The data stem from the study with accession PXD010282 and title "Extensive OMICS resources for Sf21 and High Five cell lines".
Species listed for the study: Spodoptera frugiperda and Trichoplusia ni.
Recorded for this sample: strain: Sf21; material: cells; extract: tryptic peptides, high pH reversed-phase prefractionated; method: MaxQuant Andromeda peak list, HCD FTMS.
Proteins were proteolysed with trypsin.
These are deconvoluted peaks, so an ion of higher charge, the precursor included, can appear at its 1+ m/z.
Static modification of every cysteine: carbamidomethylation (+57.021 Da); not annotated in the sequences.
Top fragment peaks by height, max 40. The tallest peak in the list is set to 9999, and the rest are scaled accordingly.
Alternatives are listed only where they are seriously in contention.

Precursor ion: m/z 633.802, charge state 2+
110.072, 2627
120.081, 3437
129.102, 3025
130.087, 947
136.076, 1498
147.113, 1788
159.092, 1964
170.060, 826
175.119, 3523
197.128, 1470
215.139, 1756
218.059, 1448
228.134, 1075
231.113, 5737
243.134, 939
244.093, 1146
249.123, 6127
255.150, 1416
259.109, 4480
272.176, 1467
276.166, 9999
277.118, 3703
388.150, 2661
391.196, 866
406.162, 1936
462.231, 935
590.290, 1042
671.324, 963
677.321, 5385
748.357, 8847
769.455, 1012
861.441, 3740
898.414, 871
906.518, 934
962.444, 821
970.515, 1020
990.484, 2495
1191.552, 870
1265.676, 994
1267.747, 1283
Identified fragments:
y2: 276.166
y7: 748.357
a2: 249.123
b6: 677.321
b2-H2O: 259.109
y8: 861.441
b2: 277.118
y1: 175.119
Imm-F: 120.081
b3-H2O: 388.150
y9: 990.484
b3: 406.162
EI-CO internal: 215.139
b5: 590.290
EI internal: 243.134
y4: 462.231
y3: 391.196
Peptide: EFEIASQADTR (confidence 0.99)
Calculated mass: 1265.5888 Da | Bond coverage: 9 of 10 | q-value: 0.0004 | Observed mass: 1265.589 Da | Residues the ladder does not order: E1-F2